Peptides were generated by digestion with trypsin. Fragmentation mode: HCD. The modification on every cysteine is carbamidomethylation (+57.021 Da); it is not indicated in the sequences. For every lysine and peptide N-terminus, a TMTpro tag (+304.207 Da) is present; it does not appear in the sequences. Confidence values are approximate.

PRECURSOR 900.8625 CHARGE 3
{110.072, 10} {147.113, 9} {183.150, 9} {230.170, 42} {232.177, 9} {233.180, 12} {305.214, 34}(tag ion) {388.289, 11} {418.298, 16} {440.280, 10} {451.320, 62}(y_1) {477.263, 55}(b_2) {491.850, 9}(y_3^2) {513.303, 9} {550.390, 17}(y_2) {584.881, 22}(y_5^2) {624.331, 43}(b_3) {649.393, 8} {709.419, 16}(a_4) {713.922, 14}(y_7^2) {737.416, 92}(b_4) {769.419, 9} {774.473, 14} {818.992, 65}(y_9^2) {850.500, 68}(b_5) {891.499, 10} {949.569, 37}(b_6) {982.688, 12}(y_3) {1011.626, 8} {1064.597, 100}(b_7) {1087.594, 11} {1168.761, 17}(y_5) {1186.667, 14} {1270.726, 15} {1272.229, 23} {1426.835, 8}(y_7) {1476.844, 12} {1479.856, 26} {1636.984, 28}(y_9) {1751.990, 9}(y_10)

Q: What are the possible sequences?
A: GDFLIVDPIEEGEKVK
Confidence: 99%

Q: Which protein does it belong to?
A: Probable RNA-binding protein EIF1AD (EIF1AD, Q8N9N8, Homo sapiens), residues 66 to 81.

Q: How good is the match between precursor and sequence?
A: A theoretical m/z of 900.8595 puts the error at +3.3 ppm.

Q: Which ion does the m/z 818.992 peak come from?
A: The peak at m/z 818.992 is assigned to y_9^2, which represents the last 9 residues (PIEEGEKVK), charge 2+.